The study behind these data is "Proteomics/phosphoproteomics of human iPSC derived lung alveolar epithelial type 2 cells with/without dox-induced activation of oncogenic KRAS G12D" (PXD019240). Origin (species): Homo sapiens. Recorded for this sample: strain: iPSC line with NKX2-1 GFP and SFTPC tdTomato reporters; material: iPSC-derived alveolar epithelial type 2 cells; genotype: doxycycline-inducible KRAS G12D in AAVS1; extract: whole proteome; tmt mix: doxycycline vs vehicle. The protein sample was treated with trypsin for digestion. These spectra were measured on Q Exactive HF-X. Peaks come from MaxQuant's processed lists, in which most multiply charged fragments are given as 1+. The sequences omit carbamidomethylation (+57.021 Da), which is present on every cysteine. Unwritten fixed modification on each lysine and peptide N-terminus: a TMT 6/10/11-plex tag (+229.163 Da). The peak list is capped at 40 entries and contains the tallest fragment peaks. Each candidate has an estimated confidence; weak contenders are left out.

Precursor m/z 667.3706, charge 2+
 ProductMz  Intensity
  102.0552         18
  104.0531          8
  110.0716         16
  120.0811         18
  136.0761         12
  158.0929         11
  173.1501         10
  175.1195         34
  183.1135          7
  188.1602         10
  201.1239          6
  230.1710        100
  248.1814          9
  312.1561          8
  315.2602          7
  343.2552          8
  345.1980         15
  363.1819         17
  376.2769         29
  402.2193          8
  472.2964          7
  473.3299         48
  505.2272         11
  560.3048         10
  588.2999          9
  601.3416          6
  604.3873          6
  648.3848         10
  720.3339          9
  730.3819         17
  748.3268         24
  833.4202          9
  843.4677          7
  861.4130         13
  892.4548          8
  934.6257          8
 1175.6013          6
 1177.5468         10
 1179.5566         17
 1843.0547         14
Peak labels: {"376.28": "y(1)", "473.33": "y(2)", "345.20": "b(1)", "402.22": "b(2)", "588.30": "b(3)", "748.33": "b(4)", "861.41": "b(5)", "560.30": "a(3)", "720.33": "a(4)", "833.42": "a(5)", "230.17": "intact tag"}
First choice: DGWCLPK 99%
Precursor error: +0.0 ppm | Matched intensity: 46% | Bonds covered: 6 of 6 | Protein: General transcription factor 3C polypeptide 5 (GTF3C5, Q9Y5Q8) | Position in protein: 436-442 | Measured neutral mass: 1332.727 Da | Residues whose order the peaks leave open: none